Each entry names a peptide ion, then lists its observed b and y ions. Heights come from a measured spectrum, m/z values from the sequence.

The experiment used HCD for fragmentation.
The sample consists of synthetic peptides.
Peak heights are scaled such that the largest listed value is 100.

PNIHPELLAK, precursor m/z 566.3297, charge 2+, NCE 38
147.113 38 y1
212.103 100 b2
218.150 33 y2
325.187 36 b3
331.234 16 y3
344.674 24 b6^2+
401.216 13 b7^2+
404.240 6 y7^2+
444.318 16 y4
462.246 36 b4
517.803 2 y9^2+
559.299 3 b5
573.361 7 y5
670.413 70 y6
688.341 17 b6
801.425 23 b7
807.472 15 y7
914.509 7 b8
920.556 4 y8
985.547 2 b9
1034.599 5 y9

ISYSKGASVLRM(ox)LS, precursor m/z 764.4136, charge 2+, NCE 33
106.050 2 y1
201.123 31 b2
364.187 9 b3
366.169 4 y3
451.219 17 b4
522.270 10 y4
539.308 23 y10^2+
579.314 6 b5
581.833 7 b11^2+
582.824 25 y11^2+
635.354 17 y5
636.335 10 b6
655.350 16 b12^2+
664.356 26 y12^2+
707.372 9 b7
707.872 33 y13^2+
711.892 17 b13^2+
734.423 10 y6
821.455 28 y7
892.492 19 y8
893.473 7 b9
949.514 100 y9
1077.609 16 y10
1162.658 2 b11
1164.641 17 y11
1327.704 2 y12
1414.736 2 y13

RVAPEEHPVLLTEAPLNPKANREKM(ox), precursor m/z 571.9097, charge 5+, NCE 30
166.053 5 y1
294.148 2 y2
327.214 2 b3
330.511 2 y8^3+
410.209 16 b7^2+
438.571 48 y11^3+
446.737 3 y7^2+
448.254 3 b12^3+
458.735 6 b8^2+
462.250 7 y12^3+
495.263 24 y8^2+
508.270 52 b9^2+
552.285 23 y9^2+
553.309 8 b5
564.812 100 b10^2+
608.827 13 y10^2+
621.354 44 b11^2+
657.353 93 y11^2+
671.878 11 b12^2+
682.352 6 b6
692.872 26 y12^2+
725.397 2 y19^3+
736.399 20 b13^2+
757.393 16 y13^2+
764.372 4 y6
771.917 8 b14^2+
807.917 9 y14^2+
819.411 11 b7
892.467 1 y7
989.520 7 y8
1015.532 1 b9
1103.563 2 y9

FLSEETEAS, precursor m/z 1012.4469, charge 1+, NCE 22
261.160 4 b2
306.130 1 y3
348.192 3 b3
407.177 6 y4
477.234 9 b4
536.220 10 y5
606.277 40 b5
665.262 8 y6
707.325 36 b6
752.294 14 y7
836.367 76 b7
865.379 1 y8
907.404 100 b8

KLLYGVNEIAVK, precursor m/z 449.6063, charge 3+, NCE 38
147.113 94 y1
159.113 8 y3^2+
242.186 9 b2
246.181 62 y2
317.218 100 y3
355.270 38 b3
430.302 45 y4
496.774 5 y9^2+
518.334 18 b4
553.316 10 y10^2+
559.345 19 y5
575.355 86 b5
673.388 44 y6
772.456 1 y7
788.466 5 b7
917.509 4 b8

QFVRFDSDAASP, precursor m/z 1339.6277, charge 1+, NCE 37
276.134 59 b2
375.203 32 b3
531.304 31 b4
793.399 88 b6
880.431 8 b7
965.432 6 y9
995.458 100 b8
1066.495 7 b9
1224.564 13 b11

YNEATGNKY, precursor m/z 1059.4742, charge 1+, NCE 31
278.114 100 b2
310.176 82 y2
407.156 89 b3
424.219 38 y3
478.193 38 b4
481.241 79 y4
579.241 27 b5
582.288 88 y5
653.325 46 y6
750.305 16 b7
896.411 12 y8

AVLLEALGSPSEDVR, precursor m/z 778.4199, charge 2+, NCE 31
171.113 19 b2
175.119 6 y1
274.187 36 y2
284.197 39 b3
389.214 3 y3
397.281 8 b4
526.324 8 b5
597.361 16 b6
702.342 33 y6
710.445 2 b7
789.374 25 y7
846.395 100 y8
959.479 36 y9
1030.516 37 y10
1159.559 29 y11
1272.643 11 y12
1385.727 2 y13

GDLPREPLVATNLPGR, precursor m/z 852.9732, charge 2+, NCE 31
329.193 4 y3
668.336 2 b6
710.407 6 y13^2+
766.949 100 y14^2+
1037.610 9 y10
1166.653 4 y11
1376.753 4 b13

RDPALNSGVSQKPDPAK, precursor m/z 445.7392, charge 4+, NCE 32
147.113 15 y1
218.150 7 y2
272.135 22 b2
315.203 61 y3
369.188 23 b3
430.230 2 y4
435.738 14 y8^2+
440.225 100 b4
485.272 4 y9^2+
513.783 7 y10^2+
527.282 23 y5
553.309 28 b5
557.299 12 y11^2+
614.320 7 y12^2+
655.377 8 y6
667.352 8 b6
783.436 2 y7
811.406 2 b8
870.468 15 y8
969.536 1 y9
1026.558 2 y10

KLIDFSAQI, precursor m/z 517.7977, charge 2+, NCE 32
132.102 100 y1
242.186 9 b2
260.160 21 y2
352.703 4 b6^2+
355.270 38 b3
470.297 39 b4
617.366 44 b5
704.398 72 b6
775.435 91 b7
903.493 46 b8

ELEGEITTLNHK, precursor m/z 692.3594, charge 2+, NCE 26
147.113 46 y1
243.134 40 b2
284.172 14 y2
372.177 14 b3
398.215 23 y3
429.198 10 b4
506.775 16 y9^2+
511.299 13 y4
558.241 20 b5
571.296 76 y10^2+
612.346 32 y5
619.307 7 b11^2+
627.838 21 y11^2+
671.325 13 b6
713.394 100 y6
826.478 65 y7
955.521 15 y8
1012.542 75 y9
1141.585 56 y10

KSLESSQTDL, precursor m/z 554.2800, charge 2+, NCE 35
132.102 97 y1
216.134 11 b2
247.129 100 y2
329.218 15 b3
348.177 17 y3
380.695 4 b7^2+
431.219 9 b8^2+
458.261 45 b4
476.235 3 y4
545.293 32 b5
632.325 40 b6
760.384 69 b7
861.431 27 b8
976.458 90 b9